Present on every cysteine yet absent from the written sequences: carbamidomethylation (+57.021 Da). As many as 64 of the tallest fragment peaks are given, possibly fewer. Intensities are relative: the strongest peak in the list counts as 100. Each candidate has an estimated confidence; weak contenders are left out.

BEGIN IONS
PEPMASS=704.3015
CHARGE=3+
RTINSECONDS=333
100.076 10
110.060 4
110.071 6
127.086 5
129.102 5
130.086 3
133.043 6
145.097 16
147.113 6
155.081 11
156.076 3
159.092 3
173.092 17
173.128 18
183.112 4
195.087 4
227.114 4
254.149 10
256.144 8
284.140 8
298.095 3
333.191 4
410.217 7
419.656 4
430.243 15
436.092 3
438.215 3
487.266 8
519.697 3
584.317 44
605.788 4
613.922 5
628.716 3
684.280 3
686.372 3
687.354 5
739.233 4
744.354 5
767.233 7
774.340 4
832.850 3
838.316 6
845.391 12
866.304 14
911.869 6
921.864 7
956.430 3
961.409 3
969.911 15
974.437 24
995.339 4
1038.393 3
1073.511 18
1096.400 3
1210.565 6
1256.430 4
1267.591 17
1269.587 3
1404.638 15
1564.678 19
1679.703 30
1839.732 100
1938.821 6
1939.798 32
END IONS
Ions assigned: y15 at 1839.732; y5 at 584.317; y14 at 1679.703; y8 at 974.437; y13 at 1564.678; y9 at 1073.511; y11 at 1267.591; b2 at 173.092; a2 at 145.097; y3 at 430.243; y12 at 1404.638; y16^2 at 969.911; y7 at 845.391; b2-H2O at 155.081; b3-H2O at 254.149; int. PW at 284.140; y4 at 487.266; int. PW-CO at 256.144; y15-NH3^2 at 911.869; y1 at 147.113; y10 at 1210.565; imm(H) at 110.071; y16 at 1938.821; imm(C(cam)) at 133.043; y1-H2O at 129.102; y6 at 744.354; y2 at 333.191; y10^2 at 605.788; y13-NH3^2 at 774.340; int. HG at 195.087; imm(W) at 159.092; int. CDC at 436.092; b12^2 at 684.280; b9^2 at 519.697; int. CH at 298.095; y1-NH3 at 130.086; y8-H2O at 956.430; int. PGPW at 438.215; b9 at 1038.393
Assignment: ATVCDCHGHVETCPGPWK (99%)
Modifications: only the fixed ones
Chemical formula: C88H131N27O28S3
Theoretical neutral mass: 2109.8819 Da
Mass error: +0.4 ppm
Share of listed intensity explained: 74%
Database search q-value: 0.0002

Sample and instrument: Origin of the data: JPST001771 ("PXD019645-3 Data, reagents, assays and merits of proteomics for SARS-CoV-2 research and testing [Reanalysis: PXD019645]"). Proteolysis: trypsin. Acquisition was done on Orbitrap Fusion Lumos.